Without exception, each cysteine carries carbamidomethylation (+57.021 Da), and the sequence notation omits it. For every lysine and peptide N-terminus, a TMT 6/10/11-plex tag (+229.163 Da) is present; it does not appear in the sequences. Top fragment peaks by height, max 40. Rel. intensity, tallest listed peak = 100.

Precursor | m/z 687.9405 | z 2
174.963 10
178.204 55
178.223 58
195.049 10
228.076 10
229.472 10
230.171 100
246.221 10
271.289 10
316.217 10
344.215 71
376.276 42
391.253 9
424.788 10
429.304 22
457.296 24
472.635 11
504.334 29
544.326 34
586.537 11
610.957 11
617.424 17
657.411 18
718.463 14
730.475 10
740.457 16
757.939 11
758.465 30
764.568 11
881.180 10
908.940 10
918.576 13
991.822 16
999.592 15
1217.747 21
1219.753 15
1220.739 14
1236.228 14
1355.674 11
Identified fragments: 376.276 y1, 504.334 y2, 617.424 y3, 718.463 y4, 918.576 y6, 344.215 b1, 457.296 b2, 544.326 b3, 657.411 b4, 758.465 b5, 999.592 b7, 740.457 b5-H2O, 316.217 a1, 429.304 a2, 230.171 tag ion
Peptide: NLSLTLQK (prob. 0.99)
Mods: only the fixed ones
Molecular formula: C56[13C]8H113N13[15N]2O17
Calculated mass: 1373.8648 Da
Intensity explained: 55%
Protein: LIM domain-binding protein 3 (Ldb3, Q9JKS4)
Organism: Mus musculus
Stretches of unproven order: none

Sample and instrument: Taxonomy: Mus musculus. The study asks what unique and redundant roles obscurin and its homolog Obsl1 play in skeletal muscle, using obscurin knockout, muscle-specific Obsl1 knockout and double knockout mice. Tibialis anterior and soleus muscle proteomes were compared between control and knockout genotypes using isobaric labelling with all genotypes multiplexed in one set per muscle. Recorded for this sample: run type: fraction series; material: soleus muscle. Digest: trypsin. These are HCD spectra acquired on LTQ Orbitrap Elite.